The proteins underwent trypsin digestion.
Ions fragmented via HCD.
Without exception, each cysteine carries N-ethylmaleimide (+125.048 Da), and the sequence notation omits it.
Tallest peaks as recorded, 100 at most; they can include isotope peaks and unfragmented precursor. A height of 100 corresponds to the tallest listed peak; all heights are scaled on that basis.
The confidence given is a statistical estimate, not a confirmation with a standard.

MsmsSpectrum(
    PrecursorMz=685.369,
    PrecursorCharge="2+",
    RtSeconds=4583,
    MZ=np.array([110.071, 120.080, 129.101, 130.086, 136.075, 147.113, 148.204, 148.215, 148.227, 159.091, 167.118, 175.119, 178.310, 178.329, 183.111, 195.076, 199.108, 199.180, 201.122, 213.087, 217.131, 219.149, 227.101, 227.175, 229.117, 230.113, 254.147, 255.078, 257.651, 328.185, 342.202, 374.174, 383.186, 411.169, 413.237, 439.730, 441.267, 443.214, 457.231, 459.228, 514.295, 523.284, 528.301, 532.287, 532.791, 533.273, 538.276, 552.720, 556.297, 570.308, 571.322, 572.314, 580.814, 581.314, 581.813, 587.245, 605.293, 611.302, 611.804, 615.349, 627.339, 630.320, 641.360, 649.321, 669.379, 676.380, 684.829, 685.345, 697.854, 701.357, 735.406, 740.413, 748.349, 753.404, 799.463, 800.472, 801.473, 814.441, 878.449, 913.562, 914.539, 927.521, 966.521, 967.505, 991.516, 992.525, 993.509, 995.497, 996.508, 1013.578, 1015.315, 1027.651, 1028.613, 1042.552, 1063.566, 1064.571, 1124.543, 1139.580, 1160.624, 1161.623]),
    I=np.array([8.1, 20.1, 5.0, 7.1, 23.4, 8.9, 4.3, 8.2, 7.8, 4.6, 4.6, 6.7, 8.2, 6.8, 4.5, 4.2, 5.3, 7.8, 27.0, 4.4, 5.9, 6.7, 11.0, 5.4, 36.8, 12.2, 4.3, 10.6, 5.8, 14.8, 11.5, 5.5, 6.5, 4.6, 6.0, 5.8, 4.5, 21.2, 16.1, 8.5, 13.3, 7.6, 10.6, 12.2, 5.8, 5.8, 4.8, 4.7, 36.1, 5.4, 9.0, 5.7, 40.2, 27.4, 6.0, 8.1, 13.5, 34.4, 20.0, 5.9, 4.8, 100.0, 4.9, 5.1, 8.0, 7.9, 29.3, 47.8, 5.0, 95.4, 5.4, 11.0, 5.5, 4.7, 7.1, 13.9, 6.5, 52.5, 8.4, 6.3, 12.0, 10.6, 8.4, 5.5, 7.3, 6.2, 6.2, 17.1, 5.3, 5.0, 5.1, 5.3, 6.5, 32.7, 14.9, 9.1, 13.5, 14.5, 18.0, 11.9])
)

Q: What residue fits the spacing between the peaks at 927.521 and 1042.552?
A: Between the peaks lies a gap of 115.031, matching aspartate (D), for which the residue mass is 115.027.

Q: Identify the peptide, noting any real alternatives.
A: DLVDLIAPPSSSR [confident]

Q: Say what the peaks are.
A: {"175.119": "y1", "199.180": "internal LI-28", "201.122": "a2", "227.175": "internal LI", "229.117": "b2", "328.185": "b3", "342.202": "internal DLI", "413.237": "internal DLIA", "441.267": "internal LVDL", "443.214": "b4", "528.301": "a5", "533.273": "y5", "556.297": "b5", "630.320": "y6", "669.379": "b6", "701.357": "y7", "740.413": "b7", "814.441": "y8", "927.521": "y9", "1042.552": "y10"}

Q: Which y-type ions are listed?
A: y1, y5, y6, y7, y8, y9 and y10.

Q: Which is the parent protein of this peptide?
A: RHTO0S14e04258g1_1 (RHTO0S_14e04258g, A0A061BDM9, Rhodotorula toruloides), residues 461 to 473 (not unique: other genes encoding it, 2).

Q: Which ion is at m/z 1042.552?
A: The annotation at m/z 1042.552 is y10, which stands for the last 10 residues (DLIAPPSSSR), charge 1+.

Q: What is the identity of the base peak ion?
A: m/z 630.320, ion y6, the last 6 residues (PPSSSR), charge 1+.